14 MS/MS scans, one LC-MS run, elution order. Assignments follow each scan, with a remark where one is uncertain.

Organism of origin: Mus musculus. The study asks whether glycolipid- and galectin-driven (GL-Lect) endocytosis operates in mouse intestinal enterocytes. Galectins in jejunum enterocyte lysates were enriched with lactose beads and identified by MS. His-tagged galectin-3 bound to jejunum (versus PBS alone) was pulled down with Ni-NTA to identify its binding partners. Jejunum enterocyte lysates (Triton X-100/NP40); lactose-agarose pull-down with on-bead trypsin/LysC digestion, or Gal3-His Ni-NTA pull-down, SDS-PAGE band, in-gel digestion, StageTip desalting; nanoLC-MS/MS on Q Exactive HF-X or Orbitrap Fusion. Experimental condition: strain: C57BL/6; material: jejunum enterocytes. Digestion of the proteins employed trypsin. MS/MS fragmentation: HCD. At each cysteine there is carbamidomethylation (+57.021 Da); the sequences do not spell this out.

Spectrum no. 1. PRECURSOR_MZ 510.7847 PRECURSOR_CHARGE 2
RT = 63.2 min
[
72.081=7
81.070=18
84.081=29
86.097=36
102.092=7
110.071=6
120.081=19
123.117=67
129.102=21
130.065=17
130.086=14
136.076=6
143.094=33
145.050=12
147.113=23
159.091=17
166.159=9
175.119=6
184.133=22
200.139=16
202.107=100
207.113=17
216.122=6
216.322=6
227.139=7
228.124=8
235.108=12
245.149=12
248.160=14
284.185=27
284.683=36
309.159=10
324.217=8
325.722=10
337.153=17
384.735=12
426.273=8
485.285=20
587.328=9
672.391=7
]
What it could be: {"[Acetyl]-RLQFWTK": "possible, 55%"}
Ion assignments:
84.081  immonium K-17
86.097  immonium L/I
120.081  immonium F
129.102  y1-18
130.086  y1-17
147.113  y1
159.091  immonium W
248.160  y2
587.328  b4

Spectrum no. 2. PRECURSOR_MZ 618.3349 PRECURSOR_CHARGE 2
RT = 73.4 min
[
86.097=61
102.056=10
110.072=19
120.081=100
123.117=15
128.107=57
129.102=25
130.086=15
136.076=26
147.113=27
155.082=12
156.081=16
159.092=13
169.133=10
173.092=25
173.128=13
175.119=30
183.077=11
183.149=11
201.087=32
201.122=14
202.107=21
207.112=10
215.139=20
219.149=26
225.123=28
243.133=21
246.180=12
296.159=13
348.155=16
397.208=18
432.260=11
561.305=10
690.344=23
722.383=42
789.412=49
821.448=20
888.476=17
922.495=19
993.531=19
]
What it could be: {"[Acetyl]-LSATVTEAFVR": "likely, 75%"}
Ion assignments:
86.097  immonium L/I
102.056  immonium E
120.081  immonium F
128.107  a1
155.082  internal-AT-18
173.092  internal-AT
173.128  internal-TV-28
175.119  y1
183.077  internal-EA-18
201.087  internal-EA
201.122  internal-TV
215.139  a2
225.123  b2-18
243.133  b2
296.159  b3-18
348.155  internal-EAF
397.208  b4-18
722.383  y6
821.448  y7
922.495  y8
993.531  y9

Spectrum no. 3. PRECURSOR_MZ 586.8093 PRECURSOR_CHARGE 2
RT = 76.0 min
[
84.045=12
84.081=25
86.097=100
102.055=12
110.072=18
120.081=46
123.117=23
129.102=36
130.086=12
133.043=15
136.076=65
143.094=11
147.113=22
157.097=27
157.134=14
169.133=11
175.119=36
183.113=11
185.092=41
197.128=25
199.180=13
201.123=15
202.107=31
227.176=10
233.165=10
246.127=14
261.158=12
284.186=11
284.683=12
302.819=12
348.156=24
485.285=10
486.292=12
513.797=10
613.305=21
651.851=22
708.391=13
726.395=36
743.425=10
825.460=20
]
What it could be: {"[Acetyl]-AAYVLFYQR": "likely, 80%"}
Ion assignments:
84.045  immonium Q-17
86.097  immonium L/I
120.081  immonium F
136.076  immonium Y
157.097  a2
175.119  y1
185.092  b2
233.165  internal-LF-28
261.158  internal-LF
348.156  b3
613.305  y4
726.395  y5
825.460  y6

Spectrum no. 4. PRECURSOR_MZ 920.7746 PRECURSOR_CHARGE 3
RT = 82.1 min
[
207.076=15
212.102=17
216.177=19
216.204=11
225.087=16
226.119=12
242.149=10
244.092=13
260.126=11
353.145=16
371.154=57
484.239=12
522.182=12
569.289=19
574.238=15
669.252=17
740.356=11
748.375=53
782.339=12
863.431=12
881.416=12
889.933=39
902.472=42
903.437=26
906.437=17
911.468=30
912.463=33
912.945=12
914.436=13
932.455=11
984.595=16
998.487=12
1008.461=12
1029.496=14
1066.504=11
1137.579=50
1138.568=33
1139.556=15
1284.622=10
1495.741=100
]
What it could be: {"[Acetyl]-EAQIFDYNEIPNFPQSTVQGHAGR": "unlikely, 35%"}
Ion assignments:
212.102  internal-PN
225.087  b2-18
226.119  internal-PQ
242.149  internal-QI
244.092  internal-NE
353.145  b3-18
371.154  b3
484.239  b4
522.182  internal-DYNE
569.289  y11^2+
748.375  y14^2+
912.463  y9
1137.579  y11
1284.622  y12
1495.741  y14

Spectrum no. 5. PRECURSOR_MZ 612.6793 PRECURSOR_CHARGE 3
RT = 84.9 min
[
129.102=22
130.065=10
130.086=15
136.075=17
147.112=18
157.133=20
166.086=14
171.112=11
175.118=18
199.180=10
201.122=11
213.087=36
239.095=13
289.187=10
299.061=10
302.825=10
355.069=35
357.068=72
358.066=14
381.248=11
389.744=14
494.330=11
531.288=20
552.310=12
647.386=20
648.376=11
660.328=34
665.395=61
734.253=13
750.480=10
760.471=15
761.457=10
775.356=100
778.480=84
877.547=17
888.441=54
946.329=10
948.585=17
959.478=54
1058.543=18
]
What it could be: {"[Acetyl]-KNPLGLIVALDENQAAK": "probable, 85%"}
Matched intensity: 69%; Taxon: Mus musculus
Ion assignments:
129.102  y1-18
130.086  y1-17
147.112  y1
171.112  b1
201.122  y2-17
289.187  y3
381.248  internal-PLGL
389.744  b7^2+
494.330  internal-PLGLI
531.288  y5
552.310  b5
647.386  b6-18
648.376  b6-17
660.328  y6
665.395  b6
750.480  a7
760.471  b7-18
761.457  b7-17
775.356  y7
778.480  b7
877.547  b8
888.441  y8
948.585  b9
959.478  y9
1058.543  y10

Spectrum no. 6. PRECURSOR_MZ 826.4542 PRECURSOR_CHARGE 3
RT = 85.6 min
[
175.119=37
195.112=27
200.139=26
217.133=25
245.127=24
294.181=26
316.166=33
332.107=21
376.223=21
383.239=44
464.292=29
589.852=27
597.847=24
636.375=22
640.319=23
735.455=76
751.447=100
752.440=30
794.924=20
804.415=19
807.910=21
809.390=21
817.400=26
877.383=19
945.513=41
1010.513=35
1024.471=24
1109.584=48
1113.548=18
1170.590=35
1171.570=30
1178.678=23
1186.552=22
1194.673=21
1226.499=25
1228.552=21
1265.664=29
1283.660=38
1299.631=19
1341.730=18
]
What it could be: {"DTDIAVHTFLGIPFAKPPVGP[Oxidation]LR": "unlikely, 10%", "DTDIAVHTFLGIPFAKPP[Oxidation]VGPLR": "unlikely, 10%", "DTDIAVHTFLGIPFAKP[Oxidation]PVGPLR": "unlikely, 10%"}
The fragments leave the site open.
Ion assignments for the leading candidate:
175.119  y1
294.181  internal-PPV
316.166  internal-PFA
332.107  b3
376.223  y7^2+
383.239  y3-18
597.847  y11^2+
751.447  y7
1113.548  b10
1170.590  b11
1265.664  b12-18
1283.660  b12

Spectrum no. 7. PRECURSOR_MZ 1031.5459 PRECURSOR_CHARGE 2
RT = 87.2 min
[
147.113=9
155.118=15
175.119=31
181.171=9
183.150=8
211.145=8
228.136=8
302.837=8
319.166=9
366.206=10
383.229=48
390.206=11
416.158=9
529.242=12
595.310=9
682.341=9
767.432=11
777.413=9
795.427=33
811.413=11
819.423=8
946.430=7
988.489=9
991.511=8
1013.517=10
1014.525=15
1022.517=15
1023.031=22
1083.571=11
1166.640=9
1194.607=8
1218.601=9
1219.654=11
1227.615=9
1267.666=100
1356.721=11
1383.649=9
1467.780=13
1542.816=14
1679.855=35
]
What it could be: {"[Delta:H(2)C(2)]-KLDPDSIPSPIQVIENDR": "possible, 40%"}
Ion assignments:
155.118  b1
175.119  y1
183.150  internal-IP-28
211.145  internal-IP
228.136  internal-QV
366.206  b3-17
383.229  b3
595.310  b5
682.341  b6
767.432  a7
777.413  b7-18
795.427  b7
1023.031  p-17^2+
1083.571  y9
1267.666  y11
1467.780  y13
1679.855  y15

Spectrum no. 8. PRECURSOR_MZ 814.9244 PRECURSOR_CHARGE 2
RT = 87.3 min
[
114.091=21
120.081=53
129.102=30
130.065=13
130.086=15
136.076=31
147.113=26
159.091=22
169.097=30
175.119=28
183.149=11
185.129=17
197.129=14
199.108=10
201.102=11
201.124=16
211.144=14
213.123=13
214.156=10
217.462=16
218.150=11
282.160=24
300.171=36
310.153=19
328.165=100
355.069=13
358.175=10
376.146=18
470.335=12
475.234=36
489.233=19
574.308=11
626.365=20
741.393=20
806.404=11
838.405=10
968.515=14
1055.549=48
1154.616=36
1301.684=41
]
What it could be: {"[Acetyl]-VWFVSNIDGTHIAK": "likely, 80%"}
Ion assignments:
114.091  a1
120.081  immonium F
129.102  y1-18
130.086  y1-17
147.113  y1
159.091  immonium W
185.129  internal-IA
201.124  y2-17
218.150  y2
300.171  a2
310.153  b2-18
328.165  b2
475.234  b3
574.308  b4
626.365  y6
741.393  y7
968.515  y9
1055.549  y10
1154.616  y11
1301.684  y12

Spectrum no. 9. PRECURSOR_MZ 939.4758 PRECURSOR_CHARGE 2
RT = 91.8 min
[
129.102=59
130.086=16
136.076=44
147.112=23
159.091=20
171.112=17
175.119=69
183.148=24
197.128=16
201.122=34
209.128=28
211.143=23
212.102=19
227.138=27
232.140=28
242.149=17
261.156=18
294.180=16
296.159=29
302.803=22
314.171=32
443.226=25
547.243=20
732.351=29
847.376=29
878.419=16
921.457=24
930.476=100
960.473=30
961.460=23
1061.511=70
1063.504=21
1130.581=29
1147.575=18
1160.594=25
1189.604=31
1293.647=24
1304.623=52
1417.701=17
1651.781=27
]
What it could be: {"[Acetyl]-IASFLDKTLDEEALDR": "probable, 85%"}
Matched intensity: 48%; Taxon: Mus musculus
Ion assignments:
175.119  y1
209.128  b2-18
227.138  b2
296.159  b3-18
314.171  b3
443.226  b4-18
732.351  y6
847.376  y7
930.476  p-18^2+
960.473  y8
1061.511  y9
1189.604  y10
1304.623  y11
1417.701  y12

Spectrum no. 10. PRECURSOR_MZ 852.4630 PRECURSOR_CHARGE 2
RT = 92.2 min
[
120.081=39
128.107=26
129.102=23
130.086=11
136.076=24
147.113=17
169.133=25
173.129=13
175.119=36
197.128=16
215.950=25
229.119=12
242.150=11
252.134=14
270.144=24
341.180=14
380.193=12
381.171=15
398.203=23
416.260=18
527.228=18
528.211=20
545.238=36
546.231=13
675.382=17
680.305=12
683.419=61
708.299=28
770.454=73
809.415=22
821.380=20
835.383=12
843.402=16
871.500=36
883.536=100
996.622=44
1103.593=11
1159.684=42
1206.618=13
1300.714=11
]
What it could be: {"[Acetyl]-INAGM[Oxidation]YILSPAVLQR": "probable, 85%"}
Matched intensity: 67%; Taxon: Mus musculus
Ion assignments:
128.107  a1
136.076  immonium Y
175.119  y1
242.150  a2
252.134  b2-18
270.144  b2
341.180  b3
380.193  b4-18
381.171  b4-17
398.203  b4
416.260  y3
527.228  b5-18
528.211  b5-17
545.238  b5
680.305  a6
683.419  y6
708.299  b6
770.454  y7
821.380  b7
883.536  y8
996.622  y9
1159.684  y10

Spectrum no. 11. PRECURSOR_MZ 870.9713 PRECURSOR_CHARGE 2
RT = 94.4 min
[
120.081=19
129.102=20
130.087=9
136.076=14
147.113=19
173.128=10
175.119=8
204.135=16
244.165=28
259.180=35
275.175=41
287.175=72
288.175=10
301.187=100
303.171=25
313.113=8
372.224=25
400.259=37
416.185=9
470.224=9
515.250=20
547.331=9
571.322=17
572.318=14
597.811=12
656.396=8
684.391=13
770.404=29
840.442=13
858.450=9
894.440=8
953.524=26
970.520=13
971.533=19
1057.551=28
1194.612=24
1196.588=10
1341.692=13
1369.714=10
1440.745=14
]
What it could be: {"[Delta:H(2)C(2)]-LFIFHSSLPTAEAPGK": "probable, 85%"}
Matched intensity: 71%; Taxon: Mus musculus
Ion assignments:
120.081  immonium F
129.102  y1-18
130.087  y1-17
147.113  y1
204.135  y2
259.180  a2
287.175  b2
301.187  y3
372.224  y4
400.259  b3
470.224  internal-PTAEA
547.331  b4
597.811  y12^2+
656.396  a5
684.391  b5
770.404  y8
840.442  b7-18
858.450  b7
953.524  b8-18
970.520  y10
971.533  b8
1057.551  y11
1194.612  y12
1369.714  b12
1440.745  b13

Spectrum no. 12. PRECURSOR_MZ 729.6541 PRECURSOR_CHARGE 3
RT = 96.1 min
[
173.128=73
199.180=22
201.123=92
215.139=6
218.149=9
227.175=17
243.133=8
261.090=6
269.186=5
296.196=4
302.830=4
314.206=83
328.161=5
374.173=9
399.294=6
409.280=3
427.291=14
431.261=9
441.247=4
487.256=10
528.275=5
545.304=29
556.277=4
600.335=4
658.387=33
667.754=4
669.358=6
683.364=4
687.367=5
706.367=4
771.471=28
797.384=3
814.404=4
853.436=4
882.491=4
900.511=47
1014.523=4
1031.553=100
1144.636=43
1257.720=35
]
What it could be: {"IEIESFFEGEDFSETLTR plus a calcium ion in place of two protons (+37.947 Da), site not determined": "unlikely, 35%"}
Ion assignments:
215.139  a2
243.133  b2
706.367  y6
853.436  y7

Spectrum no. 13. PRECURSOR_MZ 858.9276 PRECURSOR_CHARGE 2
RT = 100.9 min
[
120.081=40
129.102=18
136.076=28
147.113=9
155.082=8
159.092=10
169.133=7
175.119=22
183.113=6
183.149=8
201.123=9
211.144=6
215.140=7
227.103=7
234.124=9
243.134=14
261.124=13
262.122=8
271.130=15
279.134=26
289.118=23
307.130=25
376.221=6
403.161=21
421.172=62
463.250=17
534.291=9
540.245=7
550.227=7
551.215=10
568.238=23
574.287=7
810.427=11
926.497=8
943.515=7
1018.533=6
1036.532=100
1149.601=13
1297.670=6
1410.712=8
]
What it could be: {"[Acetyl]-TYNFLPEYLASTQK": "likely, 65%"}
Ion assignments:
120.081  immonium F
129.102  y1-18
136.076  immonium Y
147.113  y1
183.149  internal-LP-28
211.144  internal-LP
227.103  internal-PE
279.134  a2
289.118  b2-18
307.130  b2
376.221  y3
403.161  b3-18
421.172  b3
463.250  y4
534.291  y5
540.245  a4
550.227  b4-18
551.215  b4-17
568.238  b4
574.287  internal-PEYLA
810.427  y7
1018.533  y9-18
1036.532  y9
1149.601  y10
1410.712  y12

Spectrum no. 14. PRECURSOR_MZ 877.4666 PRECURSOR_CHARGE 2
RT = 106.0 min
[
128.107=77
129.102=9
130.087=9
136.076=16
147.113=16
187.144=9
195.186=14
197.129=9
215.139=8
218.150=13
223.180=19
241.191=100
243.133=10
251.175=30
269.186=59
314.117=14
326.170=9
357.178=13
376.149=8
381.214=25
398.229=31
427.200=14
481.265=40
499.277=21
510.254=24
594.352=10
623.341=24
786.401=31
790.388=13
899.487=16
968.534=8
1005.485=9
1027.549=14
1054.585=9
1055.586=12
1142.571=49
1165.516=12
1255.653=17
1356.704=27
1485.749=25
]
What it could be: {"[Acetyl]-LLETIDQLYLEYAK": "probable, 85%"}
Matched intensity: 85%; Taxon: Mus musculus
Ion assignments:
128.107  a1
129.102  y1-18
130.087  y1-17
136.076  immonium Y
147.113  y1
187.144  internal-TI-28
197.129  internal-TI-18
215.139  internal-TI
218.150  y2
241.191  a2
243.133  internal-LE
251.175  b2-18
269.186  b2
357.178  internal-IDQ
381.214  y3
398.229  b3
481.265  b4-18
499.277  b4
510.254  y4
594.352  b5-18
623.341  y5
786.401  y6
899.487  y7
968.534  b8
1027.549  y8
1142.571  y9
1255.653  y10
1356.704  y11
1485.749  y12